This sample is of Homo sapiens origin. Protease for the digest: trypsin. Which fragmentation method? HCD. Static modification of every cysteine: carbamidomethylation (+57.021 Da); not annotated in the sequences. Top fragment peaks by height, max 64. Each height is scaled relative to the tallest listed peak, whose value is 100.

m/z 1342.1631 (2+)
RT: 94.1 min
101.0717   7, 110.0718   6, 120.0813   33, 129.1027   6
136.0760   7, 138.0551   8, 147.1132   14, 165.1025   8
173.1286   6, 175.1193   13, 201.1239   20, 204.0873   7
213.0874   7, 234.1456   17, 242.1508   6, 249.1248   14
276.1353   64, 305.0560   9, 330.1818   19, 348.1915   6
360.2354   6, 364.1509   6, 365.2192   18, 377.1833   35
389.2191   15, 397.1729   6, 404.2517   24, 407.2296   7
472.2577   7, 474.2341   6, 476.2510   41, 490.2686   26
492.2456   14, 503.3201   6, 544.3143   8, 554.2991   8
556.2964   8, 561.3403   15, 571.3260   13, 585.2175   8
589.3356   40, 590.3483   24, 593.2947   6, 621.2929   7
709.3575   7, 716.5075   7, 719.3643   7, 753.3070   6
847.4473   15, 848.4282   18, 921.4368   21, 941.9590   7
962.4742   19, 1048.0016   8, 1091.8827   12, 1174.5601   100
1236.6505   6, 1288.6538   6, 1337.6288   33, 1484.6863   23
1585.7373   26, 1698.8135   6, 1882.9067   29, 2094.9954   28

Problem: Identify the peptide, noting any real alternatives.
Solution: VTFQLPDPSITFYPDDQESVGISK
Certainty: confident, 99%

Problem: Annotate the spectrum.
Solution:
- 147.1132: y1
- 234.1456: y2
- 404.2517: y4
- 503.3201: y5
- 590.3483: y6
- 847.4473: y8
- 962.4742: y9
- 1174.5601: y11
- 1337.6288: y12
- 1484.6863: y13
- 1585.7373: y14
- 1698.8135: y15
- 1882.9067: y17
- 941.9590: y17 2+
- 2094.9954: y19
- 1048.0016: y19 2+
- 201.1239: b2
- 348.1915: b3
- 476.2510: b4
- 589.3356: b5
- 129.1027: y1-H2O
- 330.1818: b3-H2O
- 571.3260: b5-H2O
- 173.1286: a2
- 561.3403: a5
- 213.0874: int(PD)
- 242.1508: int(QL)
- 249.1248: int(TF)
- 276.1353: int(FQ)
- 377.1833: int(TFQ)
- 389.2191: int(FQL)
- 397.1729: int(PDPS)
- 490.2686: int(TFQL)
- 585.2175: int(PDDQE)
- 709.3575: int(PSITFY)
- 101.0717: imm(Q)
- 120.0813: imm(F)
- 136.0760: imm(Y)

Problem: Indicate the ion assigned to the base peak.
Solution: What appears at m/z 1174.5601 is y11, namely the last 11 residues (PDDQESVGISK), charge 1+.

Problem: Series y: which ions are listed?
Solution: y1, y2, y4, y5, y6, y8, y9, y11, y12, y13, y14, y15, y17 and y19.

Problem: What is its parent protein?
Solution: Very large A-kinase anchor protein (CRYBG3, Q68DQ2), residues 2171 to 2194.